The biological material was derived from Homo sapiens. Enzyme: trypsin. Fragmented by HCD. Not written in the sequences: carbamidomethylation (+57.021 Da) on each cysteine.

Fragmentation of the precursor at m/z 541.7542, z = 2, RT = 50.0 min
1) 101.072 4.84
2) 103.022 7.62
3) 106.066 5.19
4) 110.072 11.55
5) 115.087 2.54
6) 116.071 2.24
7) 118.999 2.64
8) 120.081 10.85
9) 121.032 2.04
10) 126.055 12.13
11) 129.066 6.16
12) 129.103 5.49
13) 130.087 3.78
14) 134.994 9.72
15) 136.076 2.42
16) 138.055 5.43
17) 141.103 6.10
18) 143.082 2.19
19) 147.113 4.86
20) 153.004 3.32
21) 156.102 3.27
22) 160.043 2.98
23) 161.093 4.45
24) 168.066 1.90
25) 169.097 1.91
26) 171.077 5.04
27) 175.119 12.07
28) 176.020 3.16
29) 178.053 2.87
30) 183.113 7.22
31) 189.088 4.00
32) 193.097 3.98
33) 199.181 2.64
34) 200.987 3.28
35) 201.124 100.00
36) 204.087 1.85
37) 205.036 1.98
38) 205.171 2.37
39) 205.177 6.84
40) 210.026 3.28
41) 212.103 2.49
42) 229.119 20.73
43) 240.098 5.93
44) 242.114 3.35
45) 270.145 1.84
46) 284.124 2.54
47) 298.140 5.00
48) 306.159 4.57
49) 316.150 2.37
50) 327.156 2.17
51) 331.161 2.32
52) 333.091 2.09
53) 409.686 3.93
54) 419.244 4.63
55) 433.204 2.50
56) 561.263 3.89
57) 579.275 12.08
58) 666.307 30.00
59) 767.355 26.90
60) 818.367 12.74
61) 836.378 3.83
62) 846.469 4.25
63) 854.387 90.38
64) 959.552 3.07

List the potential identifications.
DLSTSCLMR
Probability correct: 0.99
Alternatives: -

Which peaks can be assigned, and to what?
175.12 y1+ | 306.16 y2+ | 419.24 y3+ | 579.28 y4+ | 666.31 y5+ | 767.36 y6+ | 854.39 y7+ | 229.12 b2+ | 316.15 b3+ | 561.26 y4-H2O+ | 836.38 y7-H2O+ | 298.14 b3-H2O+ | 201.12 a2+ | 161.09 int(ST-CO) | 171.08 int(ST-H2O) | 189.09 int(ST)

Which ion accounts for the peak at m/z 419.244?
The signal at m/z 419.244 corresponds to y3+, namely the last 3 residues (LMR), charge 1+.

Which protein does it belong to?
Zinc finger BED domain-containing protein 4 (ZBED4, O75132), residues 151 to 159.